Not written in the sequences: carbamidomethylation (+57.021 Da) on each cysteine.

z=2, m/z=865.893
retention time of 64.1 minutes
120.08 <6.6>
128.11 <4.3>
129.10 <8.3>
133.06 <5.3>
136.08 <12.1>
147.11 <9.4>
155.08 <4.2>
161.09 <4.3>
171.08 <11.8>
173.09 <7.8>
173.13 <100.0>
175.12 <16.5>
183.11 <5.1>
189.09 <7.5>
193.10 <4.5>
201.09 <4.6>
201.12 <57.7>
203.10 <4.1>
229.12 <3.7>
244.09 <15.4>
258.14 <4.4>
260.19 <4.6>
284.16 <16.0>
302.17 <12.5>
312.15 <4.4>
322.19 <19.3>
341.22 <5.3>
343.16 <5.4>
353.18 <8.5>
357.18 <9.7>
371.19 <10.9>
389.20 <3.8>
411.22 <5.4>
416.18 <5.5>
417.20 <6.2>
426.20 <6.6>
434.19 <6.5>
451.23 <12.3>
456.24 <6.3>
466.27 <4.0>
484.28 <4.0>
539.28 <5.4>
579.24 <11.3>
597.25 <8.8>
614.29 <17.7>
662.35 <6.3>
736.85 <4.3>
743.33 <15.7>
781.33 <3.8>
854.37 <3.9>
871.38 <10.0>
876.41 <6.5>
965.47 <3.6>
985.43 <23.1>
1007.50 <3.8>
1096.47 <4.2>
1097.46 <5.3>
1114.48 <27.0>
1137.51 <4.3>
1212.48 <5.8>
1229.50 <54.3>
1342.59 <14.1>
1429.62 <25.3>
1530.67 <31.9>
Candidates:
  TVTSLDENQEYEFR, 0.99
Molecular formula: C74H111N19O29 | Backbone bonds with an ion: 12 of 13 | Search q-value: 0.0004 | Observed mass: 1729.771 Da | Specificity: one end was not made by the enzyme | Order not fixed by the main ion series: T1-V2
Annotation:
  175.12 y1
  322.19 y2
  451.23 y3
  614.29 y4
  743.33 y5
  871.38 y6
  985.43 y7
  1114.48 y8
  1229.50 y9
  1342.59 y10
  1429.62 y11
  1530.67 y12
  201.12 b2
  302.17 b3
  389.20 b4
  854.37 y6-NH3
  1096.47 y8-H2O
  1212.48 y9-NH3
  183.11 b2-H2O
  284.16 b3-H2O
  371.19 b4-H2O
  484.28 b5-H2O
  173.13 a2
  161.09 internal TS-CO
  171.08 internal TS-H2O
  189.09 internal TS
  229.12 internal LD
  244.09 internal EN
  417.20 internal TSLD
  120.08 immonium F
  136.08 immonium Y
  1097.46 y8-H2O M+1

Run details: Taxon: Mus musculus. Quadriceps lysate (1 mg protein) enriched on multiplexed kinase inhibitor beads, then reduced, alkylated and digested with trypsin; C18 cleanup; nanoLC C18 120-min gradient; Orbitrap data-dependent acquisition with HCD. The sample: strain: C57BL/6J; material: quadriceps muscle; extract: multiplexed kinase inhibitor bead enrichment. Digested with trypsin. Instrument = Q Exactive HF; fragmentation = HCD.